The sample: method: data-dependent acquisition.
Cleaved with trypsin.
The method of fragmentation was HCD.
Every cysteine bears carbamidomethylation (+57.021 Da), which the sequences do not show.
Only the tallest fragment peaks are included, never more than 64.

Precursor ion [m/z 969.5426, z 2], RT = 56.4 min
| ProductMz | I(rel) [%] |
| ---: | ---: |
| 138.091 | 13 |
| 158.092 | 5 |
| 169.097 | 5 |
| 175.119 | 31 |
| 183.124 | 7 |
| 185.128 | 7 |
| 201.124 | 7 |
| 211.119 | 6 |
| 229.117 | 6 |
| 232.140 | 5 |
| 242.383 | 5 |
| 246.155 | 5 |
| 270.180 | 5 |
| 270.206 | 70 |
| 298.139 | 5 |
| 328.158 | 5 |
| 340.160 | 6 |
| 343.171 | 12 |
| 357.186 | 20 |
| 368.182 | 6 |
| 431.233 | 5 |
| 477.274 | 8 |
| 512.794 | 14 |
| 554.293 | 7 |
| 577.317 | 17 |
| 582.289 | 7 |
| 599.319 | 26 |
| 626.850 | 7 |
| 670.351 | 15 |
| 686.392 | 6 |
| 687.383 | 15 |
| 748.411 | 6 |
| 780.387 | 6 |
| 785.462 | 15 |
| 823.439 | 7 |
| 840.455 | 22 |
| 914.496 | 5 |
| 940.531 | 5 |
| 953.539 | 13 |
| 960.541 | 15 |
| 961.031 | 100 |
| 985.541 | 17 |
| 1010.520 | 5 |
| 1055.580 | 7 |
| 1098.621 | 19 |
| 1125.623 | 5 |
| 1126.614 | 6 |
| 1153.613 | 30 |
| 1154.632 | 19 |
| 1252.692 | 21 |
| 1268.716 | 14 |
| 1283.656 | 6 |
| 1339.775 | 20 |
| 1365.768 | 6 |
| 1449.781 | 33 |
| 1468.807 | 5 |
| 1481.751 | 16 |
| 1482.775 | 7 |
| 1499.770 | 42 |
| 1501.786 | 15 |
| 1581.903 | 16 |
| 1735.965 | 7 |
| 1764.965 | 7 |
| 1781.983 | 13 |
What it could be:
1) RAELEAK[+42.0106]LAEVLAAANAR: 0.90
Mods: acetylation on K7
Calculated monoisotopic mass: 1937.0694 Da
Mass error: +0.6 ppm
Intensity explained: 63%
Bonds covered: 14 of 17
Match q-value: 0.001
Precursor neutral mass: 1937.071 Da
Order not shown by the fragments: A2-E3, A15-N16
What each peak is:
158.092: y1-NH3
175.119: y1
185.128: LA internal
201.124: EV-CO internal
211.119: b2-NH3
229.117: EV internal
246.155: y2
328.158: AAAN internal
340.160: b3-NH3
343.171: y3-NH3
357.186: b3
431.233: y4
512.794: b9++
577.317: b10++
582.289: b5-NH3
599.319: b5
626.850: b11++
670.351: b6
686.392: y7
785.462: y8
823.439: b7-NH3
840.455: b7
914.496: y9
953.539: b8
960.541: precursor-H2O++
961.031: precursor-NH3++
985.541: y10
1098.621: y11
1125.623: a10
1153.613: b10
1252.692: b11
1268.716: y12
1339.775: y13
1365.768: b12
1468.807: y14
1581.903: y15
1764.965: y17-NH3
1781.983: y17